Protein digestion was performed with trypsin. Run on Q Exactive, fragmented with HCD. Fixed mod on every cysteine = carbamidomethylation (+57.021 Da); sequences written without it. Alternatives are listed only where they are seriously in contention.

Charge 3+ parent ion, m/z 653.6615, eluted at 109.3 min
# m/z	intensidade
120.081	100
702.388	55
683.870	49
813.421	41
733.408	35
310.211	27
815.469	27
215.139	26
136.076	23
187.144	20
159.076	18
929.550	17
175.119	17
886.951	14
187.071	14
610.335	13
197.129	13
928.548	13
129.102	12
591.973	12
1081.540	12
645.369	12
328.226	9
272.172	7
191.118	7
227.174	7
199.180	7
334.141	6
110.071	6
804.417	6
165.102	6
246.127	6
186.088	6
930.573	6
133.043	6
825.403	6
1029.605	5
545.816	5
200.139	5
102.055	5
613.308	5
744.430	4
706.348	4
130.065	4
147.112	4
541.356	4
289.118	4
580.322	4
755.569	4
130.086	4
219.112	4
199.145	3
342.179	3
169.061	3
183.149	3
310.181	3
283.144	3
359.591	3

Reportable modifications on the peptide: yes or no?
Nope.

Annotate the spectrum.
175.119  y1 +R
541.356  y4 +PLR
545.816  y9^2
610.335  y10^2 +E
683.870  y11^2 +F
733.408  y12^2 +V
813.421  y13^2 +C
886.951  y14^2 +F
187.071  b2 +DA
334.141  b3 +F
804.417  y13-H2O^2
169.061  b2-H2O
159.076  a2
186.088  internal-QG
191.118  internal-AF-CO
219.112  internal-AF
102.055  Imm-E
110.071  Imm-H
120.081  Imm-F
133.043  Imm-C(cam)

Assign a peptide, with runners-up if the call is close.
* DAFCVFEHNQGLPLRR [near certain, 99%]